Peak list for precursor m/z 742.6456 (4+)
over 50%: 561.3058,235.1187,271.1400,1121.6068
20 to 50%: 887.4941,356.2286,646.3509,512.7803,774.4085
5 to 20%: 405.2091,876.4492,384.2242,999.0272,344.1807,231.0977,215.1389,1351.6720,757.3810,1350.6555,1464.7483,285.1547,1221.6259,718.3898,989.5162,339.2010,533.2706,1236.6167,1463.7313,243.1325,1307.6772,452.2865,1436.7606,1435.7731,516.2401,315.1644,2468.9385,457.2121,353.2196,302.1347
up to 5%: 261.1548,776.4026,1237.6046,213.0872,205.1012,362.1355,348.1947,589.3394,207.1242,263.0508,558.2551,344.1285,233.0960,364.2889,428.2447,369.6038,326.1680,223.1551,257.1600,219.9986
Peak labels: 261.1548 y3, 405.2091 y5, 533.2706 y6, 646.3509 y7, 774.4085 y8, 887.4941 y9, 512.7803 y10^2, 1121.6068 y11, 561.3058 y11^2, 1307.6772 y13, 1435.7731 y14, 718.3898 y14^2, 999.0272 y19^2, 271.1400 b3, 384.2242 b4, 516.2401 y6-NH3, 315.1644 y7-NH3^2, 757.3810 y8-NH3, 356.2286 a4, 205.1012 int. TM-CO, 207.1242 int. PH-CO, 213.0872 int. DP, 215.1389 int. IT, 231.0977 int. ET, 233.0960 int. TM, 235.1187 int. PH, 243.1325 int. IE, 285.1547 int. GNI, 302.1347 int. TEA, 344.1285 int. ETM-H2O, 344.1807 int. IET, 362.1355 int. ETM
Putative peptide: VGNIIETMITEAFIKADPHIQIQGSGGK
Conf.: very high, 99%
Alternative assignments: none
Chemical formula: C131H215N35O41S
Mass error: -0.1 ppm
Intensity explained: 79%
Cleavages seen: 13 of 27
From protein: Deoxynucleoside triphosphate triphosphohydrolase SAMHD1 (LOC106591291, A0ABM3EGV4)
Residues: 377-404
Species: Salmo salar
Neutral mass: 2966.553 Da

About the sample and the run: Origin (species): Salmo salar. The study tested how diets with graded levels of black soldier fly larvae meal or paste, replacing part of the protein of a fishmeal and plant protein control diet, affect gut health, immune response and the skin mucus proteome of pre-smolt Atlantic salmon. Seven diets (two controls, three larvae meal levels, two larvae paste levels) were fed to triplicate tanks for seven weeks, and skin mucus from three fish per diet was analysed by label-free proteomics. The sample: material: skin mucus; time: 7 weeks of feeding. Cleaved with trypsin. Precursors were fragmented using HCD; instrument: Q Exactive.